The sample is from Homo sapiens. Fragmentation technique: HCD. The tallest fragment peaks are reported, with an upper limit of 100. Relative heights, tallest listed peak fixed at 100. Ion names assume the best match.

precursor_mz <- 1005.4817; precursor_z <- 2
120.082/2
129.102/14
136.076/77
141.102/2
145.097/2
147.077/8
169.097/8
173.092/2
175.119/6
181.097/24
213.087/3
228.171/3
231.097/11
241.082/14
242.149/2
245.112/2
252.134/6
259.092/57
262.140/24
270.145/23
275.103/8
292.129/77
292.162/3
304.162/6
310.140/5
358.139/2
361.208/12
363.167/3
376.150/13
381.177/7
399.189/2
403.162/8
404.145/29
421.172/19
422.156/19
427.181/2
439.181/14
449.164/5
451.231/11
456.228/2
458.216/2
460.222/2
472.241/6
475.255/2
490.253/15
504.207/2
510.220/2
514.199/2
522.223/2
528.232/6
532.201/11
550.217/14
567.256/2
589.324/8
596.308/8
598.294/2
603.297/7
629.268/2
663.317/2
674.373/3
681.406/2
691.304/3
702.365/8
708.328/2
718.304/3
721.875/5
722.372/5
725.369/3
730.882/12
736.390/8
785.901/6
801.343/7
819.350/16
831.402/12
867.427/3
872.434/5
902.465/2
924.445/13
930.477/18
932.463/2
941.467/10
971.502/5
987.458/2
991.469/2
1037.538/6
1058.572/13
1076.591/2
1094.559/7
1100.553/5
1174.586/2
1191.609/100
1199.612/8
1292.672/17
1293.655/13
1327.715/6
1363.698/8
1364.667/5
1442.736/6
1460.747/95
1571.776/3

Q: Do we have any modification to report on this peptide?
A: No reportable modification.

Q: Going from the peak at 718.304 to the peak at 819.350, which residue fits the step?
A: The two peaks differ by 101.046; this matches threonine (T), residue mass 101.048.

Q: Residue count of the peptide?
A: It has 18 residues.

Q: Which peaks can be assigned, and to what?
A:
262.140 y2 +KD
361.208 y3 +V
490.253 y4 +E
589.324 y5 +V
736.390 y6 +F
867.427 y7 +M
924.445 y8 +G
1037.538 y9 +L
1094.559 y10 +G
1191.609 y11 +P
596.308 y11++
1292.672 y12 +T
1363.698 y13 +A
1460.747 y14 +P
730.882 y14++
259.092 b2 +EE
422.156 b3 +Y
550.217 b4 +Q
718.304 b6 +PA
819.350 b7 +T
245.112 y2-NH3
472.241 y4-H2O
1174.586 y11-NH3
1442.736 y14-H2O
721.875 y14-H2O++
722.372 y14-NH3++
1571.776 y15-NH3
785.901 y15-H2O++
241.082 b2-H2O
404.145 b3-H2O
532.201 b4-H2O
629.268 b5-H2O
801.343 b7-H2O
231.097 a2
522.223 a4
141.102 internal PA-CO
145.097 internal AT-CO
169.097 internal PA
173.092 internal AT
228.171 internal VK
252.134 internal PAT-H2O
270.145 internal PAT
292.129 internal YQ
403.162 internal EYQ-H2O
421.172 internal EYQ
456.228 internal PGLGM
460.222 internal YQPA
475.255 internal FVEV
603.297 internal PGLGMF
120.082 imm. F
136.076 imm. Y

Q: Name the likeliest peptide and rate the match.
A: EEYQPATPGLGMFVEVKD, probability 0.99

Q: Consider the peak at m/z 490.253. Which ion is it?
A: Peak at m/z 490.253, assigned y4: the last 4 residues (EVKD), charge 1+.

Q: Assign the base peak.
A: The identity of the m/z 1191.609 peak is y11: the last 11 residues (PGLGMFVEVKD), charge 1+.